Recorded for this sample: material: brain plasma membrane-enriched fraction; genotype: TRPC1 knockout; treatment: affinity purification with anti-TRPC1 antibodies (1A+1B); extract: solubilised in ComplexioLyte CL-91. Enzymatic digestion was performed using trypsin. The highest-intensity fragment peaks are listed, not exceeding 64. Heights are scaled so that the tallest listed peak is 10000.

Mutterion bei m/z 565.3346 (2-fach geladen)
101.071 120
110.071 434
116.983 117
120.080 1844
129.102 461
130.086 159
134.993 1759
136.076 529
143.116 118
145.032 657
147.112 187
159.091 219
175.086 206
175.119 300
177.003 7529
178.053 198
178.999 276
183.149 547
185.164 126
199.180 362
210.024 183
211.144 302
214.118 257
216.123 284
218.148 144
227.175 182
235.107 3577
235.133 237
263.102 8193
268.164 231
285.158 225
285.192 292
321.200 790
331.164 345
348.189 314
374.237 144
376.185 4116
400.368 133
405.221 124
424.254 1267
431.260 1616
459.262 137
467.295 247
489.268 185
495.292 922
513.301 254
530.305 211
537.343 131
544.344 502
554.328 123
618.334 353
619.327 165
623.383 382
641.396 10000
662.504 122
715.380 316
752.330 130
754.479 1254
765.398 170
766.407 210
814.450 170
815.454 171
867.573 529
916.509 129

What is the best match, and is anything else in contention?
DFLIPIGK(+27.99)AK (prob. 90%)

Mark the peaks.
120.080 Imm-F
129.102 y1-H2O
130.086 y1-NH3
147.112 y1
183.149 internal-IP-CO
199.180 internal-LI-CO
211.144 internal-IP
214.118 internal-GK(+27.99)
218.148 y2
227.175 internal-LI
235.107 a2
263.102 b2
268.164 internal-PIG
285.158 internal-GK(+27.99)A
321.200 y6++
348.189 a3
374.237 y3
376.185 b3
424.254 internal-PIGK(+27.99)
431.260 y4
489.268 b4
495.292 internal-PIGK(+27.99)A
544.344 y5
641.396 y6
754.479 y7

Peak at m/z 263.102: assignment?
The peak at m/z 263.102 belongs to b2, i.e. the first 2 residues (DF), charge 1+.